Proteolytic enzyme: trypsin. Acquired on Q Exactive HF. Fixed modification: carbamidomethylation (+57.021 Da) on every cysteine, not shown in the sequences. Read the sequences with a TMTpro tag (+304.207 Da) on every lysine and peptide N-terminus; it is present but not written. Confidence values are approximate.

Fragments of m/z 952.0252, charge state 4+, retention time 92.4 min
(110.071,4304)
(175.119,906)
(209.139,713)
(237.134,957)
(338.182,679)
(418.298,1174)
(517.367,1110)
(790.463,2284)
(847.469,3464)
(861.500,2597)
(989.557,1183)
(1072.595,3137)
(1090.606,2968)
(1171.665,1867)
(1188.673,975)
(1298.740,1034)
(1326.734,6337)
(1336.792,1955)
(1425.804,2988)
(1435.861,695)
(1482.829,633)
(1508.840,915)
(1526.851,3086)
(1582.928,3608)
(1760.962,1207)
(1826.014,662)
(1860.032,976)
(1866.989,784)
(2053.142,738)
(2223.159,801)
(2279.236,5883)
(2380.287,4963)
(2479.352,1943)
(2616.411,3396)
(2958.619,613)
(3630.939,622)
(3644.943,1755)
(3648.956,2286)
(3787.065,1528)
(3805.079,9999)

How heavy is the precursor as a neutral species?
Computed: 3804.072 Da. Method: (m/z − 1.00728) × 4.

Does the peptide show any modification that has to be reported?
None to report.

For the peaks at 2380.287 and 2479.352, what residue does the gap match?
The interval measures 99.065 and matches valine (V), residue mass 99.068.

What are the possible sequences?
IVSGEAQTVHVTPENLQDFVGKPVFTVER, high, 99%

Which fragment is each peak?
{"y1": 175.12, "y7": 847.47, "y9": 1336.79, "y10": 1435.86, "y11": 1582.93, "y13": 1826.01, "y15": 2053.14, "y17": 2279.24, "y18": 2380.29, "y19": 2479.35, "y20": 2616.41, "b1": 418.30, "b2": 517.37, "b5": 790.46, "b6": 861.50, "b7": 989.56, "b8": 1090.61, "b10": 1326.73, "b11": 1425.80, "b12": 1526.85, "b15": 1866.99, "b18": 2223.16, "b22": 2958.62, "b28": 3630.94, "b8-18": 1072.60, "b9-18": 1171.67, "b12-18": 1508.84, "a10": 1298.74, "parent": 3805.08, "VH-28 internal": 209.14, "VH internal": 237.13, "TVH internal": 338.18, "immonium H": 110.07}

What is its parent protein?
Lon protease homolog, mitochondrial (Lonp1, Q924S5), residues 717 to 745.

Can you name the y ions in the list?
y1, y7, y9, y10, y11, y13, y15, y17, y18, y19 and y20.

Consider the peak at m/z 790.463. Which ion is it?
m/z 790.463, ion b5, the first 5 residues (IVSGE), charge 1+.